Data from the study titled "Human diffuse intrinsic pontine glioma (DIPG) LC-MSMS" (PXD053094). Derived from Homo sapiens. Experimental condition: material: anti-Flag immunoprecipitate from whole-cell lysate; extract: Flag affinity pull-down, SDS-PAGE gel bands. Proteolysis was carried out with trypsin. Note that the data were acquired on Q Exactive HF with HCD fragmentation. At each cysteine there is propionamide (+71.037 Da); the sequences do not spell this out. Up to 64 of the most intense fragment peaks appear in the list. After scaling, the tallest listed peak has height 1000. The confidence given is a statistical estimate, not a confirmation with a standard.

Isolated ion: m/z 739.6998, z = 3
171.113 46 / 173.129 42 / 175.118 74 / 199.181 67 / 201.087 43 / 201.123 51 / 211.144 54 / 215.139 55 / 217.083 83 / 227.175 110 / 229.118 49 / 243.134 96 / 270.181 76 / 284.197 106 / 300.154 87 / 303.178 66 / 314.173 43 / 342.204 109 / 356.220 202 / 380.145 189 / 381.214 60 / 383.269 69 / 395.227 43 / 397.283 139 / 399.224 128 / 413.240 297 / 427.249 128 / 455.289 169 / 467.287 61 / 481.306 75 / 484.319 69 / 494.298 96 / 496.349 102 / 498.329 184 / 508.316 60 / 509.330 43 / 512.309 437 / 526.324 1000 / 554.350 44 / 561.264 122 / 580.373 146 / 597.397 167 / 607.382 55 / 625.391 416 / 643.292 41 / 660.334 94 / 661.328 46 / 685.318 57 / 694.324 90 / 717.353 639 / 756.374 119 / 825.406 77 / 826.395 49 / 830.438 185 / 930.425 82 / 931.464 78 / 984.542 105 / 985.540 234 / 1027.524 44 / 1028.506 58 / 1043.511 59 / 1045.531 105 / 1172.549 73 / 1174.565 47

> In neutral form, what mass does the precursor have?
(m/z − 1.00728) × 3 = 2216.078 Da.

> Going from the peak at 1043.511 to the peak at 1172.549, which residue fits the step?
Here the gap is 129.038, a match for glutamate (E) with its residue mass of 129.043.

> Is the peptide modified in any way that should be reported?
Nope.

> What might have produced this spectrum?
IPETSLDCLENTLGVEEQR
Confidence: confident, 99%
Alternatives: -

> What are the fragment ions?
| m/z | ion |
|---|---|
| 175.118 | y1 |
| 211.144 | b2 |
| 270.181 | int(LGV) |
| 303.178 | y2 |
| 399.224 | int(LGVE) |
| 561.264 | y4 |
| 643.292 | int(PETSLD) |
| 660.334 | y5 |
| 717.353 | y6 |
| 756.374 | b7 |
| 830.438 | y7 |
| 930.425 | b8 |
| 1027.524 | y9-H2O |
| 1028.506 | y9-NH3 |
| 1043.511 | b9 |
| 1045.531 | y9 |
| 1172.549 | b10 |
| 1174.565 | y10 |

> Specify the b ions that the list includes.
b2, b7, b8, b9 and b10.

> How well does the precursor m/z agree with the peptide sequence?
Calculation gives m/z 739.6950, hence an error of +6.5 ppm.